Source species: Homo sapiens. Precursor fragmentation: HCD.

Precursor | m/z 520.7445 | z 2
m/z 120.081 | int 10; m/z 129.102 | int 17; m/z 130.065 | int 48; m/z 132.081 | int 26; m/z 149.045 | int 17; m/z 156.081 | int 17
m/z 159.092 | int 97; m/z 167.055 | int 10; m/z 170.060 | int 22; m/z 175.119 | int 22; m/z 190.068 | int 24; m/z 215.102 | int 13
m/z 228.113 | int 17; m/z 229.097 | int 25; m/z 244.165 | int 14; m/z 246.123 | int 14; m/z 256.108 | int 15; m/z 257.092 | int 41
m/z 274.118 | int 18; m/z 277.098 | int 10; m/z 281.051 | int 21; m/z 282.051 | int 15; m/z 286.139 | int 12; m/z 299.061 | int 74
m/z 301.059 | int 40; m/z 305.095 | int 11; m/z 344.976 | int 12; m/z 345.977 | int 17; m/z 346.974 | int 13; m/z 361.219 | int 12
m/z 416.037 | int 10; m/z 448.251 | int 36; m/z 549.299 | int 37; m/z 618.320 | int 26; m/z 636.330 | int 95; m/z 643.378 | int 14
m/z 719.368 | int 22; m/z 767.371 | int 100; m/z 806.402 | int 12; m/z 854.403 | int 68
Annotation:
159.092,W immonium
175.119,y1
246.123,a2
256.108,b2-H2O
274.118,b2
361.219,y3
448.251,y4
549.299,y5
618.320,y6-H2O
636.330,y6
767.371,y7
854.403,y8
Hits: {"WSMSTSSVR": 0.99}
Molecular formula: C43H69N13O15S; Precursor error: -1.2 ppm; Matched intensity: 48%; Bond coverage: 7 of 8; Protein match: AKT-interacting protein (AKTIP, Q9H8T0); Position in protein: 5-13; Organism: Homo sapiens; Measured neutral mass: 1039.474 Da